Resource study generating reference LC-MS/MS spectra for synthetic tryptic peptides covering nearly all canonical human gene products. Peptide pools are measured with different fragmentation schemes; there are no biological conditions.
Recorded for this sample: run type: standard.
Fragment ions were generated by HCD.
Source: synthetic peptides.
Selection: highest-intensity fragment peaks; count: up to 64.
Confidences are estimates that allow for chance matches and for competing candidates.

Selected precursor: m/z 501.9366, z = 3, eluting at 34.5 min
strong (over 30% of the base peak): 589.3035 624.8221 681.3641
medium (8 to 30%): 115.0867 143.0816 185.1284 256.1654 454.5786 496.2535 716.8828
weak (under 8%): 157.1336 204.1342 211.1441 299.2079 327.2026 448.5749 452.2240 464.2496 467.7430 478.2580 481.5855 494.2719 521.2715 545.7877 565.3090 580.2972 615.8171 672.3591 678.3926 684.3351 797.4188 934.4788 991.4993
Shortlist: {"AALASVGHLYGPYGK": 0.99}
Modified residues: none | Elemental formula: C70H106N18O19 | Calculated monoisotopic mass: 1502.7882 Da | Precursor mass error: -0.1 ppm
Peak assignments:
* 204.1342 = y2
* 464.2496 = y4
* 521.2715 = y5
* 684.3351 = y6
* 797.4188 = y7
* 934.4788 = y8
* 467.7430 = y8++
* 991.4993 = y9
* 496.2535 = y9++
* 545.7877 = y10++
* 589.3035 = y11++
* 624.8221 = y12++
* 681.3641 = y13++
* 454.5786 = y13+++
* 716.8828 = y14++
* 478.2580 = y14+++
* 143.0816 = b2
* 256.1654 = b3
* 327.2026 = b4
* 580.2972 = y11-H2O++
* 615.8171 = y12-H2O++
* 672.3591 = y13-H2O++
* 115.0867 = a2
* 299.2079 = a4
* 157.1336 = int(AL-CO)
* 185.1284 = int(AL)